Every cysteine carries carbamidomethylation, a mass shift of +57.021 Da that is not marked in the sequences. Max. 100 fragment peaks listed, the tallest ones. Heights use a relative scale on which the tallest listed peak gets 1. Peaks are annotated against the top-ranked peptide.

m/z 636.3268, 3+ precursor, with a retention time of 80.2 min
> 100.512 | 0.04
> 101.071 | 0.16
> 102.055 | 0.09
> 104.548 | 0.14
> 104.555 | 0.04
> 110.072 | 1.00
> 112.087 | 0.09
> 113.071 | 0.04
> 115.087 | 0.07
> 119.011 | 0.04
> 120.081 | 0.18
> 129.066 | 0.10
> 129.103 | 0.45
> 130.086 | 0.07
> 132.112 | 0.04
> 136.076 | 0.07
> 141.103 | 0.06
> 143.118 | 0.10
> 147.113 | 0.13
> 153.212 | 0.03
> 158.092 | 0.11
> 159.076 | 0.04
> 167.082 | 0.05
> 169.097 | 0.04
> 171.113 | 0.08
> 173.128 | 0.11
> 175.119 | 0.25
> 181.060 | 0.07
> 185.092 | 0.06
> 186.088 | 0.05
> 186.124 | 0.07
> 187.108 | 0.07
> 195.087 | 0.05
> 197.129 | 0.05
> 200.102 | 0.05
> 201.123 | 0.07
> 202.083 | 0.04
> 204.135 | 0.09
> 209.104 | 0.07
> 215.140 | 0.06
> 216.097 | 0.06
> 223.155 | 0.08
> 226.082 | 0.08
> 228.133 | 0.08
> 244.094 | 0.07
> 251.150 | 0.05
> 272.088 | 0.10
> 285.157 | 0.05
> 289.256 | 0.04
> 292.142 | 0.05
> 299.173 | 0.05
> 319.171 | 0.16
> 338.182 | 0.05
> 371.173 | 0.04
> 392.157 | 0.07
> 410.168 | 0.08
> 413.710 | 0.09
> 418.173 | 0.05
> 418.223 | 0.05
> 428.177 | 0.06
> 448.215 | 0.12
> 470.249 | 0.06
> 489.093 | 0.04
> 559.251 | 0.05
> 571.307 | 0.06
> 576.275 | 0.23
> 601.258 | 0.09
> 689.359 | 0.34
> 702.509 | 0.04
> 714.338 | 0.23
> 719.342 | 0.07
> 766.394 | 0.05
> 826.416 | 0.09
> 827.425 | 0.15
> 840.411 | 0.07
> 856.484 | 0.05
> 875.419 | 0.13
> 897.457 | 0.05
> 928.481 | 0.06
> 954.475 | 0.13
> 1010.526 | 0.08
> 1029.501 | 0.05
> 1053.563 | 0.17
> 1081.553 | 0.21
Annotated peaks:
- 175.12: y1
- 319.17: y3
- 448.22: y4
- 576.28: y5
- 689.36: y6
- 826.42: y7
- 413.71: y7++
- 897.46: y8
- 954.48: y9
- 129.07: b2
- 186.09: b3
- 470.25: b6
- 840.41: b9
- 1010.53: b11
- 1081.55: b12
- 216.10: y4-NH3++
- 559.25: y5-NH3
- 101.07: a2
- 158.09: a3
- 1053.56: a12
- 143.12: int. LG-CO
- 171.11: int. LG
- 209.10: int. AH
- 223.16: int. HL-CO
- 251.15: int. HL
- 371.17: int. PCL
- 102.06: imm(E)
- 110.07: imm(H)
- 112.09: imm(R-NH3)
Candidate: AGGGARPCLLGAHLQESGR [99%]
Modifications: only the fixed ones | Molecular formula: C78H131N29O25S | Monoisotopic mass: 1905.9592 Da | Error: -0.3 ppm | Share of listed intensity explained: 50% | Bonds covered: 12 of 18 | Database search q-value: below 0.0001 | Organism: Bordetella bronchiseptica | Order not shown by the fragments: A1-G2, G4-R6, P7-L9, S17-G18

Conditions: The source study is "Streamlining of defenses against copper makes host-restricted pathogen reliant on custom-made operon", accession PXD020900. The sample analysed here came from Bordetella bronchiseptica. Sample conditions: material: cells; medium: Stainer-Scholte medium. The peptides come from proteins digested with trypsin. Instrument of acquisition: Q Exactive.